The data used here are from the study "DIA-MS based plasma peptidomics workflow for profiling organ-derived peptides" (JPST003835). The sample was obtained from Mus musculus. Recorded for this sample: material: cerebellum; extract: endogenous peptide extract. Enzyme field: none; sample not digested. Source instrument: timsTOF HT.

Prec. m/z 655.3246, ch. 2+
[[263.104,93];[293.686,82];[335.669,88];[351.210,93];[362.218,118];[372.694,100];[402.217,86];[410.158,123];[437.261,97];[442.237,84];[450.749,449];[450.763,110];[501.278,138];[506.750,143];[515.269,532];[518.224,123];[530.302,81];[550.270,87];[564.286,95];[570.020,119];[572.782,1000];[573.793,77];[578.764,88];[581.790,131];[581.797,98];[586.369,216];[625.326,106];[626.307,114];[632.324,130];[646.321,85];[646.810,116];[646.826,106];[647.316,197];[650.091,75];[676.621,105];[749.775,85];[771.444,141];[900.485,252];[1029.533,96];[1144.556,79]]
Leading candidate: KSRTLNAEEDF 99%
Mods: none | Molecular formula: C55H88N16O21 | Calculated monoisotopic mass: 1308.6310 Da | Share of listed intensity explained: 59% | Taxon: Mus musculus
What each peak is: 263.10 y2-18; 293.69 b5^2; 410.16 y3; 442.24 b8-17^2; 450.75 b8^2; 506.75 b9-17^2; 515.27 b9^2; 572.78 b10^2; 586.37 b5; 646.32 parent-18^2; 646.81 parent-17^2; 646.83 parent-18^2 iso1; 771.44 b7; 900.49 b8; 1029.53 b9; 1144.56 b10